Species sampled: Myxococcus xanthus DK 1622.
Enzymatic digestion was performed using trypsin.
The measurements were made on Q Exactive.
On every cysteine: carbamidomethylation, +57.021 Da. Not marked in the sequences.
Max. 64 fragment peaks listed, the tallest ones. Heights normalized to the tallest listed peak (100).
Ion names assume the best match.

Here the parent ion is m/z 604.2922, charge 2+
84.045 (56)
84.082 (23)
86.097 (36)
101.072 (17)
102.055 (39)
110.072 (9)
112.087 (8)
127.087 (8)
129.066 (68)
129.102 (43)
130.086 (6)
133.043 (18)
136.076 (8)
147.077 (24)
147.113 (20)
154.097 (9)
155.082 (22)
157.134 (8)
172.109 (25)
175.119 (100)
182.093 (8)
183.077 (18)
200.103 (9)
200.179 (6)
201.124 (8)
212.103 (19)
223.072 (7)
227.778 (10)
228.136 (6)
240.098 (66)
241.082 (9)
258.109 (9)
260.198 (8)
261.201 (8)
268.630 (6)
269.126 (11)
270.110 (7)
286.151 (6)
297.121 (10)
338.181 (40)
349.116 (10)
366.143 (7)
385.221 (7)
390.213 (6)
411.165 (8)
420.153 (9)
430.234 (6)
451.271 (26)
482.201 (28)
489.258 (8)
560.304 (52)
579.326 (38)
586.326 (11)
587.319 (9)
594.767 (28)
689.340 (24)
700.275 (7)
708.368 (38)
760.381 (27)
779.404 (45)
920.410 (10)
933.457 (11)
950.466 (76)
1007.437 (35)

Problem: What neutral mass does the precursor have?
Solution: With 1.00728 as the proton mass, (m/z − 1.00728) × 2 = 1206.570 Da.

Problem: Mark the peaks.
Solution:
- 84.045: E-H2O immonium
- 86.097: L/I immonium
- 101.072: Q immonium
- 102.055: a1
- 112.087: R-NH3 immonium
- 136.076: Y immonium
- 175.119: y1
- 240.098: b2-H2O
- 241.082: b2-NH3
- 258.109: b2
- 297.121: b3-H2O
- 338.181: y2
- 411.165: b4-H2O
- 451.271: y3
- 482.201: b5-H2O
- 579.326: y4
- 708.368: y5
- 779.404: y6
- 950.466: y8

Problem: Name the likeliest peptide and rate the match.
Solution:
#1 EQGNAEQLYR (highly likely, 90%)
Likely co-fragmented peptide: QASCAEAWQR, charge 2, m/z 603.77; its peaks: b2 200.103, y3 489.258, y5 689.340, y7 920.410, y8 1007.437